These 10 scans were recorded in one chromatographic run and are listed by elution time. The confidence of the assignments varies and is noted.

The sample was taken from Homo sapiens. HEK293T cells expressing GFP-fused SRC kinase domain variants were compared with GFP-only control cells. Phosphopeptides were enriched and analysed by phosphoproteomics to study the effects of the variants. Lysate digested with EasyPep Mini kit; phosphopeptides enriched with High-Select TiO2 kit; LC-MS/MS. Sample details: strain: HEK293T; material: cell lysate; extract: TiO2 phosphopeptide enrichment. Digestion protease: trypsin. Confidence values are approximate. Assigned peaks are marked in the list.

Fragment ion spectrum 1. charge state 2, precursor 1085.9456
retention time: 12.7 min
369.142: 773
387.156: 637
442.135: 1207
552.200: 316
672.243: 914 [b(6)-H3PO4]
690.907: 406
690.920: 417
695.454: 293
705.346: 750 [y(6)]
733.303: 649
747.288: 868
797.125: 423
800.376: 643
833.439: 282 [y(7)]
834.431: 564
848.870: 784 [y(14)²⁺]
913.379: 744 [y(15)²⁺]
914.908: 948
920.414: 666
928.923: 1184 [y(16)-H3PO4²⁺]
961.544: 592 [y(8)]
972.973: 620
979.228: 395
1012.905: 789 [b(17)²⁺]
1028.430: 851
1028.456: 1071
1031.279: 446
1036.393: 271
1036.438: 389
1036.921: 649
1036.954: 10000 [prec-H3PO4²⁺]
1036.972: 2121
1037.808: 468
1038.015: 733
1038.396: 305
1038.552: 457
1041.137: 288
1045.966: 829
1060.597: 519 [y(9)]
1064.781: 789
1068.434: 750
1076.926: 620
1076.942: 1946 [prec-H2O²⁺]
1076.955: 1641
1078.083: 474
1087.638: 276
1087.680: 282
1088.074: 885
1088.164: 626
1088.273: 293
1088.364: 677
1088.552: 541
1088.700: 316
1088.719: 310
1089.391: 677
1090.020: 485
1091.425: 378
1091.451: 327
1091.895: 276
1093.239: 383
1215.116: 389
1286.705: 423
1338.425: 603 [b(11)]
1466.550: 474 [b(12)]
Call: SEEEQS[+79.9663]SSS[+79.9663]VKKDETNVK
Match confidence: 0.35
Could also be: SEEEQS[+79.9663]S[+79.9663]SSVKKDETNVK - 0.15; SEEEQS[+79.9663]SS[+79.9663]SVKKDETNVK - 0.15; SEEEQSSS[+79.9663]S[+79.9663]VKKDETNVK - 0.15
Too few site-determining ions to place the modification firmly.
Measured neutral mass: 2169.877 Da

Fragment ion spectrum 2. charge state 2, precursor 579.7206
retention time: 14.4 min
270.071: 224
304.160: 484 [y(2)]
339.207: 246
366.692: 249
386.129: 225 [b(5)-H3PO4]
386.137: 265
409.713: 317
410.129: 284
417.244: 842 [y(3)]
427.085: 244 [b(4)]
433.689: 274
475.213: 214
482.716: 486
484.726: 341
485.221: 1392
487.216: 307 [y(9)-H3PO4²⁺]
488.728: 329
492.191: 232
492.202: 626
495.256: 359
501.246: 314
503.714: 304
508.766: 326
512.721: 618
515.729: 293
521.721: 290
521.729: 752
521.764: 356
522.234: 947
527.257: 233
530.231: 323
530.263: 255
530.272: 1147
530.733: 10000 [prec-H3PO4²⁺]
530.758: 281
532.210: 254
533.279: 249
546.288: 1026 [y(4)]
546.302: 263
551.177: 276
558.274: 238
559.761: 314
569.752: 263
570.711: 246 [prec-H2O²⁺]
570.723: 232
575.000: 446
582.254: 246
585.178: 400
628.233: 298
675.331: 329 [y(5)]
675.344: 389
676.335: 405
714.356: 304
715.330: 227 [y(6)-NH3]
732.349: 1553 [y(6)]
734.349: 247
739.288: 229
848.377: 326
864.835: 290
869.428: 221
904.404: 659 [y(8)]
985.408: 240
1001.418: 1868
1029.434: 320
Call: SS[+79.9663]GDGEELER
Match confidence: 0.80
Could also be: S[+79.9663]SGDGEELER - 0.20
Too few site-determining ions to place the modification firmly.
Organism: Homo sapiens; Measured neutral mass: 1157.427 Da

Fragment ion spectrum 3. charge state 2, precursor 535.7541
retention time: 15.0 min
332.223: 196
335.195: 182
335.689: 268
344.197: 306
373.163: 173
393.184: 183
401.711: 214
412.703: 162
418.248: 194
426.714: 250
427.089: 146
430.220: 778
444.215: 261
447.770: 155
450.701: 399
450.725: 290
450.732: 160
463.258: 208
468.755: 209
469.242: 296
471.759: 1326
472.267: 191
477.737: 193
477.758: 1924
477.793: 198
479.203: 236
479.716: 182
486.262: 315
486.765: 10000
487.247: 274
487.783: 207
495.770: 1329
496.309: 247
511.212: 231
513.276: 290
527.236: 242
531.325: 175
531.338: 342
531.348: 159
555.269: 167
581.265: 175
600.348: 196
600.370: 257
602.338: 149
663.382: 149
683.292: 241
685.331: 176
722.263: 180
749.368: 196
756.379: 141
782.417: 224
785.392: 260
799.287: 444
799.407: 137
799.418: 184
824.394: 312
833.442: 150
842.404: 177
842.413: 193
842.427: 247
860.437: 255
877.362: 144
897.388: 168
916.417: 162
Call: no confident match
Measured neutral mass: 1069.494 Da

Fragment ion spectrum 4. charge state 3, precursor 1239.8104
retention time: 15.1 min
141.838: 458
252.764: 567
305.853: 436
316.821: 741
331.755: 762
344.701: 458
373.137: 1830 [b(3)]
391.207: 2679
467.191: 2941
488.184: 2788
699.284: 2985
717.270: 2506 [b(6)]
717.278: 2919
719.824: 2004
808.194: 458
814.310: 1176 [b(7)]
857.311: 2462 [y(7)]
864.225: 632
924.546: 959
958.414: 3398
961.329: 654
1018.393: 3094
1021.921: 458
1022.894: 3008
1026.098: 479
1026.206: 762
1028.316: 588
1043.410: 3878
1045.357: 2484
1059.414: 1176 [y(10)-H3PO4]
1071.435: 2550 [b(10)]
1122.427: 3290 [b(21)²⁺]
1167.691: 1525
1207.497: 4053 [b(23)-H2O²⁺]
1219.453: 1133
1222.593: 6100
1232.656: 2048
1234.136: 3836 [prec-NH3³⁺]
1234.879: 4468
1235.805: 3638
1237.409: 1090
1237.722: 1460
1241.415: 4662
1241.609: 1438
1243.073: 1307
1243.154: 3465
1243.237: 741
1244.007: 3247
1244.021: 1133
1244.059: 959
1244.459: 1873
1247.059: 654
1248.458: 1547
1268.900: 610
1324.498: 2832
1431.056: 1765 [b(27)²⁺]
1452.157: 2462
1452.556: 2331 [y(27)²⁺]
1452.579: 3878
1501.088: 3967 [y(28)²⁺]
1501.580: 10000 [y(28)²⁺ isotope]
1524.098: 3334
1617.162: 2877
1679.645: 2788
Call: NEENTEPGAESSENADDPNKDTSENADGQS[+79.9663]DENK
Match confidence: 0.60
Measured neutral mass: 3716.409 Da

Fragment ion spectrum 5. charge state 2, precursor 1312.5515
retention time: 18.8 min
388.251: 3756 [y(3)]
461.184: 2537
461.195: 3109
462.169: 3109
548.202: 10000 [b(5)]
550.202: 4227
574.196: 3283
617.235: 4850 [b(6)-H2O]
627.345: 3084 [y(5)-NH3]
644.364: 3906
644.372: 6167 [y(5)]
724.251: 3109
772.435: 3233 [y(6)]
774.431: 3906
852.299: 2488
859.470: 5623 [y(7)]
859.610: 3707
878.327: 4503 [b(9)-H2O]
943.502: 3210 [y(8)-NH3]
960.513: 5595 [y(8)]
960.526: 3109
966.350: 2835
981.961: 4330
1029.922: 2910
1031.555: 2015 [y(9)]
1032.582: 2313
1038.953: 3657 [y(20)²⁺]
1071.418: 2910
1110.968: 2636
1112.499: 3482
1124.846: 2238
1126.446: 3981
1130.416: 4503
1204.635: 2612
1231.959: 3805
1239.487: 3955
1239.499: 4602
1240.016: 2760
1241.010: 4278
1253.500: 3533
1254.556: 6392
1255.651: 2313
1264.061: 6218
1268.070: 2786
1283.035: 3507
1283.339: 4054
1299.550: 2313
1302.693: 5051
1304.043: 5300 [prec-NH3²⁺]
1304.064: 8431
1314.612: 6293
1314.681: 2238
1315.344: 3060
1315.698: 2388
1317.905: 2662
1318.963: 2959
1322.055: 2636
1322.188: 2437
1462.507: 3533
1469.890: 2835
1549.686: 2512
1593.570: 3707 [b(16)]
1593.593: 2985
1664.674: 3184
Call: MAEESSSSSSSSS[+79.9663]PTAATSQQQQLK
Match confidence: 0.40
Could also be: MAEESSSSSSSS[+79.9663]SPTAATSQQQQLK - 0.10; MAEESSSSSSS[+79.9663]SSPTAATSQQQQLK - 0.10; MAEESSSSSSSSSPT[+79.9663]AATSQQQQLK - 0.05
Too few site-determining ions to place the modification firmly.
Measured neutral mass: 2623.088 Da

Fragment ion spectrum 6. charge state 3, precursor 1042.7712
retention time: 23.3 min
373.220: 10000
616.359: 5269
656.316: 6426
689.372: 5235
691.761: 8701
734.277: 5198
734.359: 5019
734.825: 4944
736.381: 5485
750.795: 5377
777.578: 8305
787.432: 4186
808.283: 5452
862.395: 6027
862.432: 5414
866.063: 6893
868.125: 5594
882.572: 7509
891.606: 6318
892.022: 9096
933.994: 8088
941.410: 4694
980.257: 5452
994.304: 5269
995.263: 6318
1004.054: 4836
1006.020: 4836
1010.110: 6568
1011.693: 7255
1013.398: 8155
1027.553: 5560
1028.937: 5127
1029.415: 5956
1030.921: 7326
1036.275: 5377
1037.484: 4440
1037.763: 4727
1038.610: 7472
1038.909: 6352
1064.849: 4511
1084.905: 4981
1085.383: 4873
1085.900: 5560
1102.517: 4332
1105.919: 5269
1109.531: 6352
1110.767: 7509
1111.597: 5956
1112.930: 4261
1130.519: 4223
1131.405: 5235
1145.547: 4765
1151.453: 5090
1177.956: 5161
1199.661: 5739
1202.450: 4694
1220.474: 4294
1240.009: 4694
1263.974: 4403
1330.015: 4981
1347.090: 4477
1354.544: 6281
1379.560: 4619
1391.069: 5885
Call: no peptide assigned
Measured neutral mass: 3125.292 Da

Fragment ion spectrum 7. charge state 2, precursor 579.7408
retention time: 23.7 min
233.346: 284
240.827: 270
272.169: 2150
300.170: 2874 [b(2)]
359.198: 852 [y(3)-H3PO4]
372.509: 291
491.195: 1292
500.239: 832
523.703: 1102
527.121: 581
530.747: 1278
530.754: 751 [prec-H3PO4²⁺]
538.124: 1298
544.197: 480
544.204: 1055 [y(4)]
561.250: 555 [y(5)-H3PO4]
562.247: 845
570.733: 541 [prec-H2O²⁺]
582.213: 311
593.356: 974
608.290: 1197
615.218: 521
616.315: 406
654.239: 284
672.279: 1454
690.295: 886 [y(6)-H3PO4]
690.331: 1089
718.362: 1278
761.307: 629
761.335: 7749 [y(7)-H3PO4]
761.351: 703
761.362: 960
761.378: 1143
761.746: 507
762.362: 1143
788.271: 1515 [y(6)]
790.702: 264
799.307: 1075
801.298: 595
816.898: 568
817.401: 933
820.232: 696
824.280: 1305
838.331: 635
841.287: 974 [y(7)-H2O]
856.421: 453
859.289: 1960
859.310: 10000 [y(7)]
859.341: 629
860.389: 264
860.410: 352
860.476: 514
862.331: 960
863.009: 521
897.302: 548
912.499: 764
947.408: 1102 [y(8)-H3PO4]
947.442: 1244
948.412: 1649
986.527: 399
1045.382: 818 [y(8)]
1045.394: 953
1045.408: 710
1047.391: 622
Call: LWAEDST[+79.9663]EK
Match confidence: 0.50
Could also be: LWAEDS[+79.9663]TEK - 0.50
Too few site-determining ions to place the modification firmly.
Organism: Homo sapiens; Measured neutral mass: 1157.467 Da

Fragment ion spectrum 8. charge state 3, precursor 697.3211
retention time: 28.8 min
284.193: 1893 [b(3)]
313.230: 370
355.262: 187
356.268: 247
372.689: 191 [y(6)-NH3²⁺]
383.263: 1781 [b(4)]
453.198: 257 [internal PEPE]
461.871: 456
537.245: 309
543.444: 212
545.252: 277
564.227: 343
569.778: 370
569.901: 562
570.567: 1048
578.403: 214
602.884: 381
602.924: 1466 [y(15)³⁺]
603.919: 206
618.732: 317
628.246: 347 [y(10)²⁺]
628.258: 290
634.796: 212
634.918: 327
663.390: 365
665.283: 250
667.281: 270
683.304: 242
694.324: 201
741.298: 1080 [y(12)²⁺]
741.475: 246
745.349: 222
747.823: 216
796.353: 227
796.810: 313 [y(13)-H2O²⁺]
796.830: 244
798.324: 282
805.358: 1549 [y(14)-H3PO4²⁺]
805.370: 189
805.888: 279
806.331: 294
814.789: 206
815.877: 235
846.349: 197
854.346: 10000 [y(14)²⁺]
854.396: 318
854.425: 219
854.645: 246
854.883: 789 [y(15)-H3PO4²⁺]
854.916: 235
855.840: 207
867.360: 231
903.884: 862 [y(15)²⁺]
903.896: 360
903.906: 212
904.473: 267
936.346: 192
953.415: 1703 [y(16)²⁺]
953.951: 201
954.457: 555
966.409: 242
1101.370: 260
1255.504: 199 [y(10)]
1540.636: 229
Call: ALVVPEPEPDS[+79.9663]DSNQERK
Match confidence: 0.45
Could also be: ALVVPEPEPDSDS[+79.9663]NQERK - 0.45
Too few site-determining ions to place the modification firmly.
Organism: Homo sapiens; Measured neutral mass: 2088.941 Da

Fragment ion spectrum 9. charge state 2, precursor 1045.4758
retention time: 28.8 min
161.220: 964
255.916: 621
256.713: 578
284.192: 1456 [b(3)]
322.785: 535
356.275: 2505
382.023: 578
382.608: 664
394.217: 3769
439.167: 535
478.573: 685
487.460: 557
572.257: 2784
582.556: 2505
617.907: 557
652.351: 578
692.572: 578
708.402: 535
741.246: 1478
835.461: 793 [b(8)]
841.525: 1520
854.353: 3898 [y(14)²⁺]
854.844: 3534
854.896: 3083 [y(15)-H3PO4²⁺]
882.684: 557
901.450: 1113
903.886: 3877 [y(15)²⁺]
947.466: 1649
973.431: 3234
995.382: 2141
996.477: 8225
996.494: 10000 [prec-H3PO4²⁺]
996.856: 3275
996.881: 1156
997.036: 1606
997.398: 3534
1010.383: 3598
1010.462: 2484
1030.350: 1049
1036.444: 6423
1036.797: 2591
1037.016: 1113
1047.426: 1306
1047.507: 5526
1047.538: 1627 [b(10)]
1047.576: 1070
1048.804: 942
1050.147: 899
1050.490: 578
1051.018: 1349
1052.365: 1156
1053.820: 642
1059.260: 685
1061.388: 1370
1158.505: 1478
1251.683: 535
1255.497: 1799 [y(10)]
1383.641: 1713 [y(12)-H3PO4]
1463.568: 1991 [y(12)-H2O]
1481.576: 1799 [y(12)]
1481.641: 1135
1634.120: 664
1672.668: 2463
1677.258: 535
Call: ALVVPEPEPDSDS[+79.9663]NQERK
Match confidence: 0.60
Could also be: ALVVPEPEPDS[+79.9663]DSNQERK - 0.30
Too few site-determining ions to place the modification firmly.
Organism: Homo sapiens; Measured neutral mass: 2088.937 Da

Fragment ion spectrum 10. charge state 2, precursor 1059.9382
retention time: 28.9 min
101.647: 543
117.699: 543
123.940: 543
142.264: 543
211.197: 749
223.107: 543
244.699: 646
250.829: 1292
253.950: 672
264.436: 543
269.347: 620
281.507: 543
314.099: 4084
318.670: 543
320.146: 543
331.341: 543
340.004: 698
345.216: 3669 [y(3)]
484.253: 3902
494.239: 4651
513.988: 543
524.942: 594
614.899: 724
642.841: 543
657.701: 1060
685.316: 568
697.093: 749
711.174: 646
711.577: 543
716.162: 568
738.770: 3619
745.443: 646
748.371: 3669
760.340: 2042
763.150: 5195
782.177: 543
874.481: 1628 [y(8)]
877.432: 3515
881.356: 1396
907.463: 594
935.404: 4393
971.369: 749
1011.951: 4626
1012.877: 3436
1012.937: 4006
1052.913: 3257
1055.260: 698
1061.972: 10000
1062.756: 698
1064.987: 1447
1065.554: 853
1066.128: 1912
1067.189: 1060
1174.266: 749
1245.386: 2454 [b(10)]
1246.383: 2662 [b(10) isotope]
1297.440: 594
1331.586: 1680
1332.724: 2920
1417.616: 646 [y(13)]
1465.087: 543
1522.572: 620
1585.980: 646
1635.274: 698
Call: S[+79.9663]YSRQSSS[+79.9663]SDTDLSLTPK
Match confidence: 0.10
Could also be: S[+79.9663]YSRQSS[+79.9663]SSDTDLSLTPK - 0.10; S[+79.9663]YSRQS[+79.9663]SSSDTDLSLTPK - 0.05; S[+79.9663]YSRQSSSS[+79.9663]DTDLSLTPK - 0.05
Too few site-determining ions to place the modification firmly.
Measured neutral mass: 2117.862 Da